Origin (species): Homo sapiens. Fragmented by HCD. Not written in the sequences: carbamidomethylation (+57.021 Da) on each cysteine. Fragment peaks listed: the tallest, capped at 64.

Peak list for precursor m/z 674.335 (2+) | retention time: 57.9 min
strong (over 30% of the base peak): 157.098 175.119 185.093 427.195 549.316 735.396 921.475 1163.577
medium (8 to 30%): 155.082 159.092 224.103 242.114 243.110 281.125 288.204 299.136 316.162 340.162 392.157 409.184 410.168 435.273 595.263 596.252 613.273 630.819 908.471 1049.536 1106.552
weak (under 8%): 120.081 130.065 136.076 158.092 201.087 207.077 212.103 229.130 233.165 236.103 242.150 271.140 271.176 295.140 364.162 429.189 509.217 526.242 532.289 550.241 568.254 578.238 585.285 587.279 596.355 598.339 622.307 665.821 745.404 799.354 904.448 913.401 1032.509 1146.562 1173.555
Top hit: SPGGQWWNFLR (almost certain, 99%)
Mods: none
Chemical formula: C64H86N18O15
Share of listed intensity explained: 87%
Backbone bonds with an ion: 10 of 10
Protein: Ephrin type-A receptor 1 (EPHA1, P21709)
Location: 662-672
Neutral mass: 1346.655 Da
Identified fragments: 735.396 = y_5, 921.475 = y_6, 549.316 = y_4, 1163.577 = y_9, 157.098 = a_2, 175.119 = y_1, 185.093 = b_2, 427.195 = b_5, 435.273 = y_3, 288.204 = y_2, 224.103 = b_3-H2O, 1106.552 = y_8, 242.114 = b_3, 1049.536 = y_7, 299.136 = b_4, 409.184 = b_5-H2O, 410.168 = b_5-NH3, 630.819 = y_10^2, 613.273 = b_6, 340.162 = int. PGGQ, 595.263 = b_6-H2O, 243.110 = int. GGQ, 155.082 = int. PG, 281.125 = b_4-H2O, 159.092 = immonium W, 596.252 = b_6-NH3, 665.821 = precursor-NH3^2, 120.081 = immonium F, 212.103 = int. PGG, 799.354 = b_7, 532.289 = y_4-NH3, 1032.509 = y_7-NH3, 271.140 = a_4, 429.189 = int. GGQW, 1173.555 = b_10, 622.307 = y_10-NH3^2, 271.176 = y_2-NH3, 913.401 = b_8, 904.448 = y_6-NH3, 526.242 = int. PGGQW, 158.092 = y_1-NH3